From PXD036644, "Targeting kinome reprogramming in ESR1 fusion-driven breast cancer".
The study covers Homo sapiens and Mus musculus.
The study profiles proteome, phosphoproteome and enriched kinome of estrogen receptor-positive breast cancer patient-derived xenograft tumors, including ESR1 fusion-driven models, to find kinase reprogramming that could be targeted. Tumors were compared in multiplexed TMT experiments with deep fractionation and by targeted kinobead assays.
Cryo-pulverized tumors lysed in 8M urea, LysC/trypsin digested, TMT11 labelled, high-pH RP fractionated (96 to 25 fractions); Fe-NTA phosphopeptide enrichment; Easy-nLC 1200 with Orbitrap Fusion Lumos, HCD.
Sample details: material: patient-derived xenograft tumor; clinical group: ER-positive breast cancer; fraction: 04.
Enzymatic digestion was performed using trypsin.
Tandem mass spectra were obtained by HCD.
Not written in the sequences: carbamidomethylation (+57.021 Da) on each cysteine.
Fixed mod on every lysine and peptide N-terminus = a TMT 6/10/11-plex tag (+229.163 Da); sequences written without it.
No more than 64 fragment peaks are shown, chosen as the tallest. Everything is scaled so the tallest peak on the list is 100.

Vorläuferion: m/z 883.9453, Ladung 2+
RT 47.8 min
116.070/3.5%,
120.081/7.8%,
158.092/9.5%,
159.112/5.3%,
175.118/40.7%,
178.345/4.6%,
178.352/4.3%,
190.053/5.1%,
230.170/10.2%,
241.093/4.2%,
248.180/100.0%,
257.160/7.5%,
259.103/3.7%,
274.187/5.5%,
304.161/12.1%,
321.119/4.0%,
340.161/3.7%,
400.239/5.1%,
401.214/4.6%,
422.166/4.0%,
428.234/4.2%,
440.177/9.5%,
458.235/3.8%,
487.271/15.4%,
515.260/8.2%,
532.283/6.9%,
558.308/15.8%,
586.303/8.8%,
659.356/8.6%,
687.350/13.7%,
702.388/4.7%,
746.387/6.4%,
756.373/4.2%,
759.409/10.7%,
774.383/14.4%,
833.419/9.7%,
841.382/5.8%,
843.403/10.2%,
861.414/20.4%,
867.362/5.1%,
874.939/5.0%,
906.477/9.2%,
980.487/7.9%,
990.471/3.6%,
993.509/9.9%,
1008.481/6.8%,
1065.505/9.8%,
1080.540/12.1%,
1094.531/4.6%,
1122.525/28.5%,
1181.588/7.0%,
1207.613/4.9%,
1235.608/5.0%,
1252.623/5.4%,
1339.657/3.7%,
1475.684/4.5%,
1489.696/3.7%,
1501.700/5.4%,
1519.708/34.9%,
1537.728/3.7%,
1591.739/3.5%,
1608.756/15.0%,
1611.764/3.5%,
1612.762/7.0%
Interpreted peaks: 175.118 = y1 | 274.187 = y2 | 532.283 = y6 | 702.388 = y8 | 759.409 = y9 | 906.477 = y10 | 993.509 = y11 | 1080.540 = y12 | 1181.588 = y13 | 1252.623 = y14 | 1339.657 = y15 | 428.234 = b2 | 515.260 = b3 | 586.303 = b4 | 687.350 = b5 | 774.383 = b6 | 861.414 = b7 | 1008.481 = b8 | 1065.505 = b9 | 1122.525 = b10 | 1235.608 = b11 | 158.092 = y1-NH3 | 257.160 = y2-NH3 | 401.214 = y4-NH3 | 458.235 = y5-NH3 | 756.373 = b6-H2O | 843.403 = b7-H2O | 990.471 = b8-H2O | 1475.684 = b15-H2O | 400.239 = a2 | 487.271 = a3 | 558.308 = a4 | 659.356 = a5 | 746.387 = a6 | 833.419 = a7 | 980.487 = a8 | 1094.531 = a10 | 1207.613 = a11 | 874.939 = prec-H2O(2+) | 259.103 = int GGGS | 120.081 = imm. F | 230.170 = whole tag
Top candidate: Q[Ammonia-loss]SSATSSFGGLGGGSVR [likely, 70%]